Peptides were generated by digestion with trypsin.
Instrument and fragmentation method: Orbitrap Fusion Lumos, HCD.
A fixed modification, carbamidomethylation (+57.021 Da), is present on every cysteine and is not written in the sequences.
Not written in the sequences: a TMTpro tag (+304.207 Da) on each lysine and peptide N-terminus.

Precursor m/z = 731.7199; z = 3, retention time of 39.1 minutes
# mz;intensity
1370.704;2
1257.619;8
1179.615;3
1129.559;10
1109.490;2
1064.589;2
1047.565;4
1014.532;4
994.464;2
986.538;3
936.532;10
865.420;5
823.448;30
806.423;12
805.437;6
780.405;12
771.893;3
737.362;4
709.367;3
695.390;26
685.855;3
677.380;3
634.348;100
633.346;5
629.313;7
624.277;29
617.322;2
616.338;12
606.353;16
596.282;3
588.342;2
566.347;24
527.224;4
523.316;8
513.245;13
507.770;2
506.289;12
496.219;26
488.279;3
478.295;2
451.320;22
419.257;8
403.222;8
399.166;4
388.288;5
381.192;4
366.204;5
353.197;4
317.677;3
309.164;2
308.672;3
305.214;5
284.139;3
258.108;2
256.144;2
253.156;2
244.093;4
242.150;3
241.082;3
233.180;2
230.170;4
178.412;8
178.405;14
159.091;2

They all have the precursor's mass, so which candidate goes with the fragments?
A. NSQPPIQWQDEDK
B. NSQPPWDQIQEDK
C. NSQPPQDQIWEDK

Answer: B

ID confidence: almost certain, 99%
Annotated peaks:
- b3, 634.348
- y4, 823.448
- internal-PPWDQ, 624.277
- y3, 695.390
- internal-PPWD, 496.219
- y2, 566.347
- y1, 451.320
- a3, 606.353
- y10(2+), 780.405
- b2, 506.289
- y4-17, 806.423
- b3-18, 616.338
- b7, 1129.559
- y5, 936.532
- y4-18(2+), 403.222
- b8, 1257.619
- b1, 419.257
- y4-18, 805.437
- whole tag, 305.214
- internal-PWDQ, 527.224
- internal-PPW, 381.192
- internal-PWD, 399.166
- internal-PPWDQI, 737.362
- internal-DQ, 244.093
- b6, 1014.532
- y6-17, 1047.565
- b2-18, 488.279
- y3-18, 677.380
- y7, 1179.615
- y10-17(2+), 771.893
- a6, 986.538
- internal-PW, 284.139
- internal-QI, 242.150
- W immonium, 159.091
- y6, 1064.589
- internal-QE, 258.108
- b9, 1370.704
- internal-PW-28, 256.144
- a2, 478.295
- b3-17, 617.322